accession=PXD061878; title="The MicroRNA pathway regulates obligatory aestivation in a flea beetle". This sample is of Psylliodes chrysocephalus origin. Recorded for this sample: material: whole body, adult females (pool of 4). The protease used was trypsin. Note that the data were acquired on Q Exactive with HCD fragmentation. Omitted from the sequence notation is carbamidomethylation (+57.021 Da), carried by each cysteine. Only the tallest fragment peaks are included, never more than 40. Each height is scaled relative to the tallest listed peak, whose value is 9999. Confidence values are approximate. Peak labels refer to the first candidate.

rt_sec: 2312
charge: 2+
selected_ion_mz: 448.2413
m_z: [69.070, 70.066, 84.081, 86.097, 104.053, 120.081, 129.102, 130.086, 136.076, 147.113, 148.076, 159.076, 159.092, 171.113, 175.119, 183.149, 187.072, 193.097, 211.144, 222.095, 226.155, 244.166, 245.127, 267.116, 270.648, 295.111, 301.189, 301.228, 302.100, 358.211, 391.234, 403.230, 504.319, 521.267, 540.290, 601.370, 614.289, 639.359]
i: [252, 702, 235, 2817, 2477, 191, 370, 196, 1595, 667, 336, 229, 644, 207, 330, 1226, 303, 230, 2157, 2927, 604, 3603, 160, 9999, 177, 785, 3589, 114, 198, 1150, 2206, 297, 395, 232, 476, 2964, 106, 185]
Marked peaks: immonium P = 70.066; immonium K-NH3 = 84.081; immonium L/I = 86.097; immonium M = 104.053; immonium F = 120.081; y1-H2O = 129.102; y1-NH3 = 130.086; immonium Y = 136.076; y1 = 147.113; int PI-CO = 183.149; int PI = 211.144; y2-H2O = 226.155; y2 = 244.166; int FP = 245.127; a2 = 267.116; b2 = 295.111; y5^2 = 301.189; int PIF = 358.211; y3 = 391.234; y4 = 504.319; y5 = 601.370
Likeliest peptide: MYPIFPK, probability 0.99
Molecular formula: C45H66N8O9S
Theoretical neutral mass: 894.4673 Da
Backbone bonds with an ion: 5 of 6
Protein: NADH dehydrogenase [ubiquinone] 1 beta subcomplex subunit 1 (PSYICH_LOCUS6183, A0A9P0CPG6)
Residues: 1-7
Species: Psylliodes chrysocephalus
Order not shown by the fragments: M1-Y2